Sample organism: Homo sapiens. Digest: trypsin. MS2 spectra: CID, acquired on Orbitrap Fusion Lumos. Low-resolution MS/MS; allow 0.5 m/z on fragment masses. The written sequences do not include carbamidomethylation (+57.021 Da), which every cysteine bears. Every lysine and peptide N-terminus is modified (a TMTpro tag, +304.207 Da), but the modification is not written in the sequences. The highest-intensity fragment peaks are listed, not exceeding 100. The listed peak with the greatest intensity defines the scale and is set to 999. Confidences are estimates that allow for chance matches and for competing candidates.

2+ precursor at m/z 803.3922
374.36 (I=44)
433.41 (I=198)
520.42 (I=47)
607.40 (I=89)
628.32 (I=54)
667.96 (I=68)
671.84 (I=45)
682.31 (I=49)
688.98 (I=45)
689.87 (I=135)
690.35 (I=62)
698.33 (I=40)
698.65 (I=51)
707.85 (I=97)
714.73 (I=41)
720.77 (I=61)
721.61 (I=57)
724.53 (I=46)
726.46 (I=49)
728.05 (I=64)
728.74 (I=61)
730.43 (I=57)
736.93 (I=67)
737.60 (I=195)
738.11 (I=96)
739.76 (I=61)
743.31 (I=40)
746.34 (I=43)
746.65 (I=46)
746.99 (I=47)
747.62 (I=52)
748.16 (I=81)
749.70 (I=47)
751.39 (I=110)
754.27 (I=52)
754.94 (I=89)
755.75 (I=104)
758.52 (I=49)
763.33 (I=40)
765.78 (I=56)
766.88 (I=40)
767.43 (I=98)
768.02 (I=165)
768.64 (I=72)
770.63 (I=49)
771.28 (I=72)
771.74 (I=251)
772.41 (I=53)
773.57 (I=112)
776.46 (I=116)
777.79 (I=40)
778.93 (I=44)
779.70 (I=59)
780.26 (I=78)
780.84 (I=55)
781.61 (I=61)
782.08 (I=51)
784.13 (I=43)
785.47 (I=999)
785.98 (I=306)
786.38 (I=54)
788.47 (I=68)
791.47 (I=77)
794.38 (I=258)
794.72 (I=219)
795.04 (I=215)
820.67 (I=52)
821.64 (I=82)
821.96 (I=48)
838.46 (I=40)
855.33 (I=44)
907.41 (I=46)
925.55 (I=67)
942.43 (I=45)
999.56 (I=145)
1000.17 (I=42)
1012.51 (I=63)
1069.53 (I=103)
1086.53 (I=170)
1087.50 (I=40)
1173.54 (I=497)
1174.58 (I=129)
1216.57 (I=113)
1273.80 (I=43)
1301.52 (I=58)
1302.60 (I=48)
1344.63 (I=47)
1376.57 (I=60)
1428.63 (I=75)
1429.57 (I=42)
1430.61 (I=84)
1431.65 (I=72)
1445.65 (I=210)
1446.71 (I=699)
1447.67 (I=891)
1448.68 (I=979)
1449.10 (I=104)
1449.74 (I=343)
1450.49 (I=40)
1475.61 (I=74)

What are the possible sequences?
QSSGSSSSGFGASR (high)

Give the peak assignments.
855.33 -> y9, 942.43 -> y10, 999.56 -> y11, 1086.53 -> y12, 1173.54 -> y13, 433.41 -> b1, 520.42 -> b2, 607.40 -> b3, 751.39 -> b5, 838.46 -> b6, 925.55 -> b7, 1012.51 -> b8, 1069.53 -> b9, 1216.57 -> b10, 1344.63 -> b12, 907.41 -> b7-H2O, 794.38 -> parent-H2O(2+), 1087.50 -> y12 iso1, 1174.58 -> y13 iso1

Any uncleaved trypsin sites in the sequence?
Missed cleavages: none.

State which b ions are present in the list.
b1, b2, b3, b5, b6, b7, b8, b9, b10 and b12.